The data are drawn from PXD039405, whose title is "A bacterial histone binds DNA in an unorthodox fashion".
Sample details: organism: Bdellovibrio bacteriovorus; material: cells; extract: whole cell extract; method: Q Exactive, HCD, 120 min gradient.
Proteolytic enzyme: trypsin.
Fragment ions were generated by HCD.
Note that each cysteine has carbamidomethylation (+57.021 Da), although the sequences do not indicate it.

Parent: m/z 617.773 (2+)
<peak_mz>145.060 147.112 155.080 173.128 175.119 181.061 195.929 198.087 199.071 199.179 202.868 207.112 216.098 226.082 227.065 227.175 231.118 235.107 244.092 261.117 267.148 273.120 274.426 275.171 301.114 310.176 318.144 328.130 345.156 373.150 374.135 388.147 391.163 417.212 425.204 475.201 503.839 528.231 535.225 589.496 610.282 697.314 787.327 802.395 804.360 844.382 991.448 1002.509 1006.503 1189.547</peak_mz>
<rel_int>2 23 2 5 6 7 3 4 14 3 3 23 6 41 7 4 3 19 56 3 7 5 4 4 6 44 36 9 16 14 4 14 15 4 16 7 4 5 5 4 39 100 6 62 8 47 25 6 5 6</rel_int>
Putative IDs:
* ENFFSGQDYK (confident)
Modifications: none | Elemental formula: C56H75N13O19 | Share of listed intensity explained: 66% | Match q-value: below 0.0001 | From protein: TIGR04552 family protein (B9G79_09840, A0A1Z3N8U5)
Assignments: 147.112 is y(1); 310.176 is y(2); 425.204 is y(3); 610.282 is y(5); 697.314 is y(6); 844.382 is y(7); 991.448 is y(8); 244.092 is b(2); 391.163 is b(3); 226.082 is b(2)-H2O; 227.065 is b(2)-NH3; 373.150 is b(3)-H2O; 374.135 is b(3)-NH3; 216.098 is a(2); 145.060 is internal SG; 207.112 is internal FS-CO; 235.107 is internal FS; 273.120 is internal SGQ; 301.114 is internal GQD; 388.147 is internal SGQD